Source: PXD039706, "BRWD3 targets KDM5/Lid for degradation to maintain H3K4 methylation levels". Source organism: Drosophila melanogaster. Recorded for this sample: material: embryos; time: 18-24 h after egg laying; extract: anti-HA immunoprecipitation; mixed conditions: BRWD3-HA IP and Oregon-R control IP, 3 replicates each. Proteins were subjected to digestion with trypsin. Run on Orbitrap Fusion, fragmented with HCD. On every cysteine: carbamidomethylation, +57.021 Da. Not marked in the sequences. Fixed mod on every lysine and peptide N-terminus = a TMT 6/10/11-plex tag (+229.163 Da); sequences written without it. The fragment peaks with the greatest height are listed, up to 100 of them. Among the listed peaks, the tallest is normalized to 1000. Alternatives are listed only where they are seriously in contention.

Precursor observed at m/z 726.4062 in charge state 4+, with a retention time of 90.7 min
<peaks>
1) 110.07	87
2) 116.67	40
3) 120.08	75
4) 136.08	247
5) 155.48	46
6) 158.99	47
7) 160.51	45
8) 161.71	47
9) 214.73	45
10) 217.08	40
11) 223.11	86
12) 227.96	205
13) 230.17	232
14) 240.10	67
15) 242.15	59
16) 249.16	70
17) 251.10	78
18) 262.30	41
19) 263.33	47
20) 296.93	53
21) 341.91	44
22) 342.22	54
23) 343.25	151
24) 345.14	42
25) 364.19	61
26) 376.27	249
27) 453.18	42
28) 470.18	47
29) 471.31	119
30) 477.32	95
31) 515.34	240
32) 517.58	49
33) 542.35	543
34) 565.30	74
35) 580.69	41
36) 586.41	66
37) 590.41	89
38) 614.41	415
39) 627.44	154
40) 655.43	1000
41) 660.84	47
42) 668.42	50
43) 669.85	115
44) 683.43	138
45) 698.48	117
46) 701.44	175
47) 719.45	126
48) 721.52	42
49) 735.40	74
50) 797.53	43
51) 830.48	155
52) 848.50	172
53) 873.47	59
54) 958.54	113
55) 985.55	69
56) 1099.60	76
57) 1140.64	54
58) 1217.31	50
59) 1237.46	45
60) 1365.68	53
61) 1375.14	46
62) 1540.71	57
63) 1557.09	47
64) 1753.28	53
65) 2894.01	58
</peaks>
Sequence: LTAVSEQLSYIIQQNHEELTK
Reliability: 0.99
Modifications: only the fixed ones
Calculated mass: 2901.5853 Da
Error: +3.6 ppm
Explained intensity: 44%
Backbone bonds with an ion: 13 of 20
Fragment annotation:
| m/z | ion |
|---|---|
| 110.07 | immonium H |
| 136.08 | immonium Y |
| 230.17 | intact tag |
| 343.25 | b(1) |
| 345.14 | internal SEQ |
| 364.19 | internal LSY |
| 376.27 | y(1) |
| 477.32 | y(2) |
| 515.34 | b(3) |
| 586.41 | a(4) |
| 590.41 | y(3) |
| 614.41 | b(4) |
| 669.85 | y(9)-17^2 |
| 683.43 | b(5)-18 |
| 701.44 | b(5) |
| 719.45 | y(4) |
| 830.48 | b(6) |
| 848.50 | y(5) |
| 958.54 | b(7) |
| 985.55 | y(6) |
| 1099.60 | y(7) |
| 1140.64 | b(9)-18 |